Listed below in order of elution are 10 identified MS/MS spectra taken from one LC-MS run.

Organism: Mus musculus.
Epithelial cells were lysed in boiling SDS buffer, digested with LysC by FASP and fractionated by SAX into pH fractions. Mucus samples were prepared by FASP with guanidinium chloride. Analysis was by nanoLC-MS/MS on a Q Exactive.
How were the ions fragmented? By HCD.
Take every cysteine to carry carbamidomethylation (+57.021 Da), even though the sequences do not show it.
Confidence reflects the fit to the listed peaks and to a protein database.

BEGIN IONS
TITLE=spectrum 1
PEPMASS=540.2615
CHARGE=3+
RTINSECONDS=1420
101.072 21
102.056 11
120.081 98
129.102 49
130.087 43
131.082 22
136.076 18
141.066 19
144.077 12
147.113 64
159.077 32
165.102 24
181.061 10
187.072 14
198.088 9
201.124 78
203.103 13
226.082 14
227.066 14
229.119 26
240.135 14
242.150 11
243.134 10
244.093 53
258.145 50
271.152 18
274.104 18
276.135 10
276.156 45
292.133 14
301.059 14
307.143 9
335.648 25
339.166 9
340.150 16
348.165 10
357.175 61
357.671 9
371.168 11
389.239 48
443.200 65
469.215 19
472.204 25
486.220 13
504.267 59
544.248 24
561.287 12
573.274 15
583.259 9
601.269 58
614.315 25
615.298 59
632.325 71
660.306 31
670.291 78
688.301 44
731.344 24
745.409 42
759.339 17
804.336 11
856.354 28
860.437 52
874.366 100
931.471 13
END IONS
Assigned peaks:
  147.113 y1 +K
  276.156 y2 +E
  389.239 y3 +L
  504.267 y4 +D
  632.325 y5 +Q
  745.409 y6 +I
  860.437 y7 +D
  931.471 y8 +A
  271.152 b3 +GGR
  443.200 b5 +GD
  544.248 b6 +T
  601.269 b7 +G
  688.301 b8 +S
  759.339 b9 +A
  874.366 b10 +D
  129.102 y1-H2O
  130.087 y1-NH3
  258.145 y2-H2O
  614.315 y5-H2O
  615.298 y5-NH3
  583.259 b7-H2O
  292.133 b7-H2O++
  670.291 b8-H2O
  335.648 b8-H2O++
  371.168 b9-H2O++
  856.354 b10-H2O
  573.274 a7
  660.306 a8
  731.344 a9
  131.082 TG-CO internal
  141.066 TG-H2O internal
  159.077 TG internal
  187.072 AD internal
  201.124 DI-CO internal
  229.119 DI internal
  242.150 IQ internal
  243.134 LE internal
  244.093 QD internal
  274.104 GDT internal
  357.175 DIQ internal
  472.204 DIQD internal
  486.220 QDLE internal
  101.072 imm Q
  102.056 imm E
Top hit: GGRGDTGSADIQDLEK (99%)
Calculated monoisotopic mass: 1617.7594 Da | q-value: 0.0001 | Protein match: Signal recognition particle receptor subunit beta (Srprb, P47758)

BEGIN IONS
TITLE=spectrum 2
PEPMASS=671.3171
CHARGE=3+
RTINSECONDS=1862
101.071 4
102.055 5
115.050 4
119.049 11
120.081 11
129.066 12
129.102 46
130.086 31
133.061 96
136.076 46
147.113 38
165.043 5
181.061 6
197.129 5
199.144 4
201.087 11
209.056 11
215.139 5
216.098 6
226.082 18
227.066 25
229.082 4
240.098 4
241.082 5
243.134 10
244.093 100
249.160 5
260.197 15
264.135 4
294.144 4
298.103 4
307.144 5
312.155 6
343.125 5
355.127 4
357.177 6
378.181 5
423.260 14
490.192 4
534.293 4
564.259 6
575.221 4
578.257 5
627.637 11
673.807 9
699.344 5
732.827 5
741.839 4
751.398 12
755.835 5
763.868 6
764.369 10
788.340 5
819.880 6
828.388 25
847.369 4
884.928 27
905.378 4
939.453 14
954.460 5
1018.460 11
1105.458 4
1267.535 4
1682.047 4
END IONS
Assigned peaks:
  147.113 y1 +K
  260.197 y2 +L
  423.260 y3 +Y
  751.398 y6 +AEQ
  699.344 y11++
  763.868 y12++ +E
  828.388 y13++ +E
  884.928 y14++ +L
  244.093 b2 +DQ
  357.177 b3 +L
  129.102 y1-H2O
  130.086 y1-NH3
  534.293 y4-NH3
  819.880 y13-NH3++
  226.082 b2-H2O
  227.066 b2-NH3
  216.098 a2
  201.087 AE internal
  215.139 LE-CO internal
  243.134 LE internal
  575.221 EECR internal
  101.071 imm Q
  102.055 imm E
  136.076 imm Y
  764.369 y12++ isotope
Top hit: DQLEECRKSDAEQYLK (99%)
Calculated monoisotopic mass: 2010.9317 Da | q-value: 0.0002 | Protein match: Exocyst complex component 5 (Exoc5, Q3TPX4)

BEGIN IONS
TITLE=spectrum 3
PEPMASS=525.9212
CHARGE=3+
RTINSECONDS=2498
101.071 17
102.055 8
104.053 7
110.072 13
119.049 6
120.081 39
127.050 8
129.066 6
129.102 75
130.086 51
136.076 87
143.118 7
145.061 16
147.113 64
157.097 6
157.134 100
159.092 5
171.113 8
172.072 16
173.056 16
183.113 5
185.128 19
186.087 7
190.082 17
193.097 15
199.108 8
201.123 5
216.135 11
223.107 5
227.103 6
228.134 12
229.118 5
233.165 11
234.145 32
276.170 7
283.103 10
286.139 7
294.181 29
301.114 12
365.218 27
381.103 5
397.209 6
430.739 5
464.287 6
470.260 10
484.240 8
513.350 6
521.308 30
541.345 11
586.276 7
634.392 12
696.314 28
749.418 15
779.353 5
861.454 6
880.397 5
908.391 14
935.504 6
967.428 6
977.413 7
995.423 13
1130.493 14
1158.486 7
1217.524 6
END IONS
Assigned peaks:
  147.113 y1 +K
  234.145 y2 +S
  397.209 y3 +Y
  199.108 y3++
  484.240 y4 +S
  586.276 y10++
  696.314 y12++ +GY
  185.128 b2 +AL
  129.102 y1-H2O
  130.086 y1-NH3
  216.135 y2-H2O
  157.134 a2
  143.118 LG-CO internal
  171.113 LG internal
  102.055 imm E
  104.053 imm M
  136.076 imm Y
Top hit: ALGYMERAAESYSK (90%)
Calculated monoisotopic mass: 1574.7399 Da | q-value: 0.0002 | Protein match: General transcription factor IIIC, polypeptide 3 (Gtf3c3, Q3TMP1)

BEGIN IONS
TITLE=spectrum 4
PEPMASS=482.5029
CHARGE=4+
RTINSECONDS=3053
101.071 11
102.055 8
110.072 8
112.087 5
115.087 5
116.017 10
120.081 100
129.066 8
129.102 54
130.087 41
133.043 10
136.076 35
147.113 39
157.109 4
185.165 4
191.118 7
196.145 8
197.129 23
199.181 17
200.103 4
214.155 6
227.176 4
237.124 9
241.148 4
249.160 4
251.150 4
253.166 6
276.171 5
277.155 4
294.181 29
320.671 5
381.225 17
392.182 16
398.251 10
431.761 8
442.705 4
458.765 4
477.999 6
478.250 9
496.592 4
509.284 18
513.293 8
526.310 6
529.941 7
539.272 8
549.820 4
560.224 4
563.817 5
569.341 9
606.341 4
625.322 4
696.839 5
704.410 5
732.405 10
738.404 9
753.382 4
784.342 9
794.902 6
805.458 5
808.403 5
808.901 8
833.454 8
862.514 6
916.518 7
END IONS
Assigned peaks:
  147.113 y1 +K
  294.181 y2 +F
  862.514 y7
  431.761 y7++
  513.293 y8++ +Y
  563.817 y9++ +T
  398.251 b3 +QIR
  526.310 b4 +Q
  129.102 y1-H2O
  130.087 y1-NH3
  276.171 y2-H2O
  277.155 y2-NH3
  732.405 y6-NH3
  381.225 b3-NH3
  191.118 b3-NH3++
  509.284 b4-NH3
  784.342 b6-NH3
  392.182 b6-H2O++
  442.705 b7-H2O++
  808.403 b13-H2O++
  808.901 b13-NH3++
  101.071 a1
  214.155 a2
  477.999 prec-H2O++++
  478.250 prec-NH3++++
  560.224 RQCD internal
  102.055 imm E
  112.087 imm R-NH3
  120.081 imm F
  133.043 imm C(cam)
  136.076 imm Y
Top hit: QIRQCDTYLRLGEFK (99%)
Calculated monoisotopic mass: 1925.9782 Da | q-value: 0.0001 | Protein match: Alpha-1,3-mannosyl-glycoprotein 4-beta-N-acetylglucosaminyltransferase C (Mgat4c, Q9D306)

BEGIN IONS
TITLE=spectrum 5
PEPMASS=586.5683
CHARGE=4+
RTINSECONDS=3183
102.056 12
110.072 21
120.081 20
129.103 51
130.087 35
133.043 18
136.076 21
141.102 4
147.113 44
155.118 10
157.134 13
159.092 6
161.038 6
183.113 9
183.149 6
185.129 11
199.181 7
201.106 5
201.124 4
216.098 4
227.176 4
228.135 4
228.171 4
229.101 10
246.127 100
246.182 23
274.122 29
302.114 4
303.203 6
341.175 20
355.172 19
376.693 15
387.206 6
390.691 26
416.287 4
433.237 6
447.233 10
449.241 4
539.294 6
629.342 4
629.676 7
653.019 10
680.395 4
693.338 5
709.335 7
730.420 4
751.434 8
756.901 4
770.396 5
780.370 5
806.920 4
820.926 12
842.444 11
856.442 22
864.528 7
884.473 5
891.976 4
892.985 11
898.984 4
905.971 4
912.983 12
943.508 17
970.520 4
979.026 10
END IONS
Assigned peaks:
  147.113 y1 +K
  246.182 y2 +V
  730.420 y7
  892.985 y18++
  943.508 y19++ +T
  629.342 y19+++
  979.026 y20++ +A
  653.019 y20+++
  274.122 b2 +CL
  387.206 b3 +I
  129.103 y1-H2O
  130.087 y1-NH3
  228.171 y2-H2O
  884.473 y18-NH3++
  970.520 y20-NH3++
  133.043 a1
  246.127 a2
  157.134 IA-CO internal
  183.113 SL-H2O internal
  185.129 IA internal
  199.181 LI-CO internal
  201.124 SL internal
  216.098 TGG internal
  227.176 LI internal
  102.056 imm E
  629.676 y19+++ isotope
Top hit: CLIATGGTPRSLSAIDRAGAEVK (90%)
Calculated monoisotopic mass: 2342.2376 Da | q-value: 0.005 | Protein match: Apoptosis-inducing factor 1, mitochondrial (Aifm1, Q9Z0X1)

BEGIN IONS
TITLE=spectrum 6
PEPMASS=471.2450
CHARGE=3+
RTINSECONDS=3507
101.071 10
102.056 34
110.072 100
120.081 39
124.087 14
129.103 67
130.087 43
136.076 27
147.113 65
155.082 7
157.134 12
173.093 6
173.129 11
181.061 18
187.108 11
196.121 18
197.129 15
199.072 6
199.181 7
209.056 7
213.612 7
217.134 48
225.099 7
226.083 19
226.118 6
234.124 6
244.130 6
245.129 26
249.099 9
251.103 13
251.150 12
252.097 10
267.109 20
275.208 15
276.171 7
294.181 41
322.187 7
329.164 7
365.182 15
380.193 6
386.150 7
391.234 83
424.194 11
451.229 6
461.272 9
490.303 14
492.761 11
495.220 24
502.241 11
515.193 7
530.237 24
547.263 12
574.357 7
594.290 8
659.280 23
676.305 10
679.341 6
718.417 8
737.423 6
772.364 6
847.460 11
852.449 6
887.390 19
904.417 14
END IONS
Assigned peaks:
  147.113 y1 +K
  294.181 y2 +F
  391.234 y3 +P
  196.121 y3++
  490.303 y4 +V
  718.417 y6 +LD
  847.460 y7 +E
  492.761 y8++ +H
  129.103 y1-H2O
  130.087 y1-NH3
  276.171 y2-H2O
  226.083 b2-H2O
  547.263 b5-H2O
  676.305 b6-H2O
  904.417 b8-H2O
  502.241 b9-H2O++
  102.056 a1
  197.129 VP internal
  217.134 PF-CO internal
  245.129 PF internal
  249.099 HE-H2O internal
  251.150 LH internal
  267.109 HE internal
  322.187 ALH internal
  380.193 LHE internal
  451.229 ALHE internal
  495.220 HELD internal
  110.072 imm H
  120.081 imm F
Top hit: ENALHELDVPFK (99%)
Calculated monoisotopic mass: 1410.7143 Da | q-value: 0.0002 | Protein match: Intermembrane lipid transfer protein VPS13A (Vps13a, Q5H8C4)

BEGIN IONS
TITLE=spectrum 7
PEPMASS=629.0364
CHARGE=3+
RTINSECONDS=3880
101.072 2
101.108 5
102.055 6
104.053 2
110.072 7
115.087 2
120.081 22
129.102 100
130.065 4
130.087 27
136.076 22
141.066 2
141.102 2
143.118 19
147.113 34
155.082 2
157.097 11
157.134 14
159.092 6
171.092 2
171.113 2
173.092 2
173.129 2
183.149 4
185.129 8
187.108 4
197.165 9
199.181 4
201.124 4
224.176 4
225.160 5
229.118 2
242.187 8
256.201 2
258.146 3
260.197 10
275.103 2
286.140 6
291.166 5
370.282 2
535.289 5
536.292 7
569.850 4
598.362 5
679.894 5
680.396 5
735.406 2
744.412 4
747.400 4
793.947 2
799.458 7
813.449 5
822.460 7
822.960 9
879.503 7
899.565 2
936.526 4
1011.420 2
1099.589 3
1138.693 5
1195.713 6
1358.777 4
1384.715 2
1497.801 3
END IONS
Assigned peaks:
  147.113 y1 +K
  260.197 y2 +L
  899.565 y8
  1138.693 y11 +PAA
  569.850 y11++
  1195.713 y12 +G
  598.362 y12++
  1358.777 y13 +Y
  679.894 y13++
  744.412 y14++ +E
  793.947 y15++ +V
  822.460 y16++ +G
  242.187 b2 +KL
  747.400 b7
  813.449 b16++
  129.102 y1-H2O
  130.087 y1-NH3
  735.406 y14-H2O++
  224.176 b2-H2O
  225.160 b2-NH3
  141.102 b3-H2O++
  101.108 a1
  286.140 GVE internal
  102.055 imm E
  136.076 imm Y
  680.396 y13++ isotope
  822.960 y16++ isotope
Top hit: KLGVEYGPAAIREAGLLK (99%)
Calculated monoisotopic mass: 1884.0833 Da | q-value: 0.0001 | Protein match: Arginase-2, mitochondrial (Arg2, O08691)

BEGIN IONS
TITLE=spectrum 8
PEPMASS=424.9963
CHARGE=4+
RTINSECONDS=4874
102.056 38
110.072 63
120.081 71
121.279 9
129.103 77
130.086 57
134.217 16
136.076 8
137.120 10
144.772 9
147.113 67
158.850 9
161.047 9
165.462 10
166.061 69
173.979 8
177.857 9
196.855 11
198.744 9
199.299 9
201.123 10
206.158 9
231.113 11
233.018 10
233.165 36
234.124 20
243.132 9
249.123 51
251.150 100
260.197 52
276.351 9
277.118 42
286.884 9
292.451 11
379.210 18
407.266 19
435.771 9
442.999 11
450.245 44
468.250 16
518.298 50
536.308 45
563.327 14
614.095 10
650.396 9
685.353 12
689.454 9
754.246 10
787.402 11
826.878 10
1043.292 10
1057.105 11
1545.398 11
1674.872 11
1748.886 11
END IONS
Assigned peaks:
  147.113 y1 +K
  260.197 y2 +I
  407.266 y3 +F
  536.308 y4 +E
  251.150 b2 +IH
  379.210 b3 +Q
  450.245 b4 +A
  563.327 b5 +L
  468.250 b8++ +KED
  129.103 y1-H2O
  130.086 y1-NH3
  518.298 y4-H2O
  249.123 EF-CO internal
  277.118 EF internal
  102.056 imm E
  110.072 imm H
  120.081 imm F
Top hit: IHQALKEDILEFIK (99%)
Calculated monoisotopic mass: 1695.9560 Da | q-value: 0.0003 | Protein match: Cullin-5 (Cul5, Q9D5V5)

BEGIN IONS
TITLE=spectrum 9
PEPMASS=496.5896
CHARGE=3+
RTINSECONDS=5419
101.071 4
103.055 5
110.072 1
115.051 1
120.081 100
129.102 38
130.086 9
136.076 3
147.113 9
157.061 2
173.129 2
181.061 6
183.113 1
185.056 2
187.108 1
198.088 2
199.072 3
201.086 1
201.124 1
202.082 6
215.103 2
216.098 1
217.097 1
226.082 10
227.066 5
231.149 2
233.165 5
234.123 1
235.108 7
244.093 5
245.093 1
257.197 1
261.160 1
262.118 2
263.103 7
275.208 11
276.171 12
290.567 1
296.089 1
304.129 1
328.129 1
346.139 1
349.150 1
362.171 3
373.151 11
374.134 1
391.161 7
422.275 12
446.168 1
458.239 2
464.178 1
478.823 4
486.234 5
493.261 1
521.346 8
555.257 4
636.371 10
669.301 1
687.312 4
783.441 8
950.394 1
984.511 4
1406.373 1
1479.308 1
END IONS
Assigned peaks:
  147.113 y1 +K
  275.208 y2 +K
  422.275 y3 +F
  521.346 y4 +V
  636.371 y5 +D
  783.441 y6 +F
  984.511 y8 +SN
  244.093 b2 +QD
  391.161 b3 +F
  129.102 y1-H2O
  130.086 y1-NH3
  257.197 y2-H2O
  226.082 b2-H2O
  227.066 b2-NH3
  373.151 b3-H2O
  374.134 b3-NH3
  486.234 b4-H2O
  687.312 b6-H2O
  950.394 b8-NH3
  101.071 a1
  216.098 a2
  173.129 LS-CO internal
  183.113 LS-H2O internal
  187.108 DV-CO internal
  201.124 LS internal
  202.082 SN internal
  215.103 DV internal
  233.165 FL-CO internal
  234.123 NF-CO internal
  235.108 DF-CO internal
  261.160 FL internal
  262.118 NF internal
  263.103 DF internal
  276.171 FK internal
  349.150 SNF internal
  362.171 FDV internal
  464.178 SNFD internal
  120.081 imm F
Top hit: QDFLSNFDVFKK (99%)
Calculated monoisotopic mass: 1486.7456 Da | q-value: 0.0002 | Protein match: Sodium-coupled monocarboxylate transporter 1 (Slc5a8, Q8BYF6)

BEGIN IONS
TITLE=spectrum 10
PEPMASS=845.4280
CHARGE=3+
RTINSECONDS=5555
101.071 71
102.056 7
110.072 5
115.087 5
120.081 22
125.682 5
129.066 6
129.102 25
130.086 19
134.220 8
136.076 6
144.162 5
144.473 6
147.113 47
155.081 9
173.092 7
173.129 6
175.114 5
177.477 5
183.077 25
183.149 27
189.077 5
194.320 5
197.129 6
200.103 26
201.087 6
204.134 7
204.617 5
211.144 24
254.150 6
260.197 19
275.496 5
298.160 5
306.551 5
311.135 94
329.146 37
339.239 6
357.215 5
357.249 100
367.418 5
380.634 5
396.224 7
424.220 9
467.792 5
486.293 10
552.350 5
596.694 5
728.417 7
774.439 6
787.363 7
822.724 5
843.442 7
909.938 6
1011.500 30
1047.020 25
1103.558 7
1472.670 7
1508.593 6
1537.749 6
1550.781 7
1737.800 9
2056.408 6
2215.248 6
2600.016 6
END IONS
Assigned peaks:
  147.113 y1 +K
  260.197 y2 +L
  357.249 y3 +P
  486.293 y4 +E
  728.417 y6 +EL
  843.442 y7 +D
  1011.500 y17++
  1047.020 y18++ +A
  1103.558 y19++ +L
  201.087 b2 +EA
  329.146 b3 +Q
  129.102 y1-H2O
  130.086 y1-NH3
  339.239 y3-H2O
  183.077 b2-H2O
  311.135 b3-H2O
  424.220 b4-H2O
  102.056 a1
  173.092 a2
  183.149 PL-CO internal
  200.103 AQ internal
  211.144 PL internal
  101.071 imm Q
  136.076 imm Y
Top hit: EAQLASSQEIVRSYEDELEPLK (90%)
Calculated monoisotopic mass: 2533.2548 Da | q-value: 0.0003 | Protein match: DNA repair protein RAD50 (Rad50, P70388)